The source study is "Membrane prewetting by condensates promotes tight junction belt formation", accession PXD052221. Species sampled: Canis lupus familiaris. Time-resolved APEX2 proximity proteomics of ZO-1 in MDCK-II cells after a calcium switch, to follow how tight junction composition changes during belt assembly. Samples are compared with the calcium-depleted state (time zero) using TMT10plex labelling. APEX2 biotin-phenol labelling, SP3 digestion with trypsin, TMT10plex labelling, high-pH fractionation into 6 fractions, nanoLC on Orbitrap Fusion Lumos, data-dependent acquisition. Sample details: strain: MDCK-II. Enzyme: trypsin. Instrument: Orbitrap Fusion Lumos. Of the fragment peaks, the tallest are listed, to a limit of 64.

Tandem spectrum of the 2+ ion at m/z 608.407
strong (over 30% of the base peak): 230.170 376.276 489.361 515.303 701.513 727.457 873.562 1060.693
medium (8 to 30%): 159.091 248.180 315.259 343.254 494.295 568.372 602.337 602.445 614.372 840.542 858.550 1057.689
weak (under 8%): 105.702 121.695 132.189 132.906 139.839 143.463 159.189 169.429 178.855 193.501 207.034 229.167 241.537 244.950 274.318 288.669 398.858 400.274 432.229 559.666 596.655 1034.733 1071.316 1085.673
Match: (tmt)-IGDVLLK(tmt) 0.95
Modifications: a TMT 6/10/11-plex tag on the N-terminus and a TMT 6/10/11-plex tag on K7 | Formula: C51[13C]8H104N10[15N]2O14 | Calculated mass: 1214.8004 Da | Explained intensity: 64%
Assigned peaks: 230.170 tag ion, 515.303 b3, 873.562 y6, 701.513 y4, 376.276 y1, 727.457 b5, 489.361 y2, 315.259 a1, 602.445 y3, 614.372 b4, 840.542 b6, 343.254 b1, 400.274 b2